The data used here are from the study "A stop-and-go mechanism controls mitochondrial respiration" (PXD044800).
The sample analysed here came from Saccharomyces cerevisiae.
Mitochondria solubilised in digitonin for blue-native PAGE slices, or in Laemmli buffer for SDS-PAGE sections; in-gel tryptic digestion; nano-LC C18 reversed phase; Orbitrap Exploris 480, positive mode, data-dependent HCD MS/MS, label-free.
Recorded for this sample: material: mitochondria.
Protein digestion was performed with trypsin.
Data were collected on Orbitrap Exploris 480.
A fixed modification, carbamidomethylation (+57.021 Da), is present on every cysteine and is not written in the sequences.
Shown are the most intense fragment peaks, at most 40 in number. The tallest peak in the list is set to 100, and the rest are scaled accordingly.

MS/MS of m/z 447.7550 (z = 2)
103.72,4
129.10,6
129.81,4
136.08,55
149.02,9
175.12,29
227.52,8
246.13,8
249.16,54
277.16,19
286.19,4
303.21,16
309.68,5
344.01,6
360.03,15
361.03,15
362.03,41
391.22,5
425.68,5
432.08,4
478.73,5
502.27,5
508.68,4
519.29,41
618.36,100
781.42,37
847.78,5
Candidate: LYVSEKR, probability 98%
PTMs: none; Formula: C40H67N11O12; Theoretical neutral mass: 893.4971 Da; Precursor mass error: -1.8 ppm; Bonds covered: 5 of 6; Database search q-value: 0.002; Observed mass: 893.495 Da; Order not fixed by the main ion series: S4-E5
Peak assignments: 175.12 y1, 303.21 y2, 519.29 y4, 618.36 y5, 309.68 y5(2+), 781.42 y6, 391.22 y6(2+), 277.16 b2, 286.19 y2-NH3, 502.27 y4-NH3, 249.16 a2, 136.08 imm Y